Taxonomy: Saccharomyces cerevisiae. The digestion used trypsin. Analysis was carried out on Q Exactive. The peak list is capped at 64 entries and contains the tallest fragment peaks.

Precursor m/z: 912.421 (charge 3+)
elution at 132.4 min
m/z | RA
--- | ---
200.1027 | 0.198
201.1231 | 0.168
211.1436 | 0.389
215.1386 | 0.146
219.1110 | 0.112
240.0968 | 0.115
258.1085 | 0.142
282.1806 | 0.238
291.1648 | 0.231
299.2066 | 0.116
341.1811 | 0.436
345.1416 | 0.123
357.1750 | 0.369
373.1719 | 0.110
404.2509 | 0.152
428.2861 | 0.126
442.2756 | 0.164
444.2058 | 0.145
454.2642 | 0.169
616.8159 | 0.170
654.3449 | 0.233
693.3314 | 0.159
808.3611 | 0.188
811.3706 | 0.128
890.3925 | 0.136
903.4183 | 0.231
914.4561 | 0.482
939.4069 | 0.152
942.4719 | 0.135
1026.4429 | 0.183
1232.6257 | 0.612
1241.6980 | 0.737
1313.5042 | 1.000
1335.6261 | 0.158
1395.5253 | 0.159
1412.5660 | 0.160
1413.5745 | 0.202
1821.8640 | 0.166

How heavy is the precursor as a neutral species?
It is 2734.241 Da, since (m/z − 1.00728) × 3 gives that value.

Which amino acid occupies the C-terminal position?
Lysine (K).

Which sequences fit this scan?
VTGDAPLPYPIAQVGDDSMDSSDLGSK [very likely, 90%]

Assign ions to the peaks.
mz,ion
201.1231,b2
282.1806,internal APL
291.1648,y3
345.1416,internal TGDA
373.1719,b4
404.2509,y4
444.2058,b5
654.3449,b7
693.3314,y7
808.3611,y8
914.4561,b9
939.4069,y9
1026.4429,y10
1313.5042,y13
1395.5253,y14-NH3
1412.5660,y14
1413.5745,y14 M+1

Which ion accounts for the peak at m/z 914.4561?
At m/z 914.4561 the ion is b9, which denotes the first 9 residues (VTGDAPLPY), charge 1+.

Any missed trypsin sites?
None.

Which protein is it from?
Protein SYG1 (SYG1, P40528), residues 797 to 823.